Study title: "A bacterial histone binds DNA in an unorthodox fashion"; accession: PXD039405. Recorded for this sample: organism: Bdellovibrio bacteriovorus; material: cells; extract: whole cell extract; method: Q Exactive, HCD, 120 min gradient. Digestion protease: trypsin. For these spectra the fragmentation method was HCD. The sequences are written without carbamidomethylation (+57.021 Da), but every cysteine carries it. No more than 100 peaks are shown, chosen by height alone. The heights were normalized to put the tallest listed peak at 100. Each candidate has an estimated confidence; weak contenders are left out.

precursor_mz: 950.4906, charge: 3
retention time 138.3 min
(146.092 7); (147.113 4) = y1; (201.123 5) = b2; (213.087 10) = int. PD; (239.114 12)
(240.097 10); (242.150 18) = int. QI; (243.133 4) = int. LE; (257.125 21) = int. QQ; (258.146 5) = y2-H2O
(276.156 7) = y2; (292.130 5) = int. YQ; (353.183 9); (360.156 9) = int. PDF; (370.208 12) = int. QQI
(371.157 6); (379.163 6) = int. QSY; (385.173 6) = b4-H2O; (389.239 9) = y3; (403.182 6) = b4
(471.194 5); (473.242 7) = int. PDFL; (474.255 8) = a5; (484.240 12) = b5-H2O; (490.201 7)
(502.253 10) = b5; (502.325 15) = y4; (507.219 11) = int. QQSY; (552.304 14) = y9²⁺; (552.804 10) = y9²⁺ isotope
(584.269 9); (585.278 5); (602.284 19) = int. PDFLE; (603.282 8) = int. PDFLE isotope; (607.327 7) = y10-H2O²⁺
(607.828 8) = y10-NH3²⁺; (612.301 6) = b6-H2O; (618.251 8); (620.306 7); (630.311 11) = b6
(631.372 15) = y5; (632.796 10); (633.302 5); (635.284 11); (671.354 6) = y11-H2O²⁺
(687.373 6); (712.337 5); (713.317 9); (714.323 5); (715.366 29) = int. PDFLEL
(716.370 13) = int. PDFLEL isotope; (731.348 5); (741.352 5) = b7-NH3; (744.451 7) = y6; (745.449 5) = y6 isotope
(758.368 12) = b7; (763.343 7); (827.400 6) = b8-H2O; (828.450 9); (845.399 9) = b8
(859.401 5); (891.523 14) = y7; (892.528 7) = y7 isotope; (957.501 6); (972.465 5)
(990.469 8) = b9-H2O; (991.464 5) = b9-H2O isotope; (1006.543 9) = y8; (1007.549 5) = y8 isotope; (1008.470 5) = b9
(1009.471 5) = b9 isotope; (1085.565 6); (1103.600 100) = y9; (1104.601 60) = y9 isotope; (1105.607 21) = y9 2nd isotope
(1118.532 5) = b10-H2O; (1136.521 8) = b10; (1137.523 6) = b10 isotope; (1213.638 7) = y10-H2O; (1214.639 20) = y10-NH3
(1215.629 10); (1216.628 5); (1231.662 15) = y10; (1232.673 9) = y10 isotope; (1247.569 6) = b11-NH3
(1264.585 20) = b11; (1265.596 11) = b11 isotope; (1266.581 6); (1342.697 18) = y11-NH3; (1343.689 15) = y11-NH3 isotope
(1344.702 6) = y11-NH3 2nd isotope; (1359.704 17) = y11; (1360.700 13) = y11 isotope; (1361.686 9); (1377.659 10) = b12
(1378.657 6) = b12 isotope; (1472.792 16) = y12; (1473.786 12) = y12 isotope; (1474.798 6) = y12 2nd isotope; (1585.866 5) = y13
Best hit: LSDSVQQSYQQILQQPDFLELIEK
ID confidence: 99%
Elemental formula: C127H201N31O43
Mass error: +0.2 ppm
Share of listed intensity explained: 81%
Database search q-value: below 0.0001
Protein match: Phosphoenolpyruvate carboxylase (B9G79_15375, A0A1Z3NBK1)
Species: Bdellovibrio bacteriovorus
Measured neutral mass: 2848.450 Da
Order not fixed by the main ion series: L1-S2, D3-S4